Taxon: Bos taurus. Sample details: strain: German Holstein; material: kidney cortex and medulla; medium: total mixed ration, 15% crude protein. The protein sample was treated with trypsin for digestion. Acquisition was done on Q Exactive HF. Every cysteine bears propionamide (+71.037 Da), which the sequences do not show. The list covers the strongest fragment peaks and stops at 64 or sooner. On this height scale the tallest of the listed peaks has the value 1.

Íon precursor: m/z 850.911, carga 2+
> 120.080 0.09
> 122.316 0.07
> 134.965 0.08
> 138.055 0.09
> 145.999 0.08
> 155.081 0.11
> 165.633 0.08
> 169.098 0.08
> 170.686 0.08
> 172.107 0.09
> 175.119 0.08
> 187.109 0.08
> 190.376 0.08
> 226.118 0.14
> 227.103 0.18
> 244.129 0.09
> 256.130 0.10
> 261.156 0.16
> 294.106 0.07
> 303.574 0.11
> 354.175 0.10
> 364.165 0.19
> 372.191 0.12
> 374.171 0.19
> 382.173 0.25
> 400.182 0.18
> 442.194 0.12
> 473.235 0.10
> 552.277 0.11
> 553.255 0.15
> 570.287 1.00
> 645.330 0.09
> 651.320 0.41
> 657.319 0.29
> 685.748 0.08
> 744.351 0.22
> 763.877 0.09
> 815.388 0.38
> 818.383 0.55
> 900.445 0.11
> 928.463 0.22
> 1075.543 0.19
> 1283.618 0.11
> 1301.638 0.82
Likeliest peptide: SSGPAPEFLASSPPDNK (high)
Calculated mass: 1699.8053 Da
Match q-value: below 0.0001
Source protein: FERM, ARHGEF and pleckstrin domain-containing protein 1 (FARP1, A0ABI0P3S2)
Residues: 881-897
Protein's organism: Bos taurus
Stretches of unproven order: G3-A5, P6-E7, P14-D15, N16-K17
Matched peaks: 120.080 [Imm-F]; 155.081 [internal-GP]; 169.098 [internal-PA]; 226.118 [internal-GPA]; 227.103 [internal-PE]; 244.129 [y2-NH3]; 261.156 [y2]; 374.171 [internal-PEF]; 382.173 [b5-H2O]; 400.182 [b5]; 473.235 [y4]; 552.277 [y5-H2O]; 570.287 [y5]; 651.320 [y12++]; 657.319 [y6]; 744.351 [y7]; 763.877 [y15++]; 815.388 [y8]; 928.463 [y9]; 1075.543 [y10]; 1283.618 [y12-H2O]; 1301.638 [y12]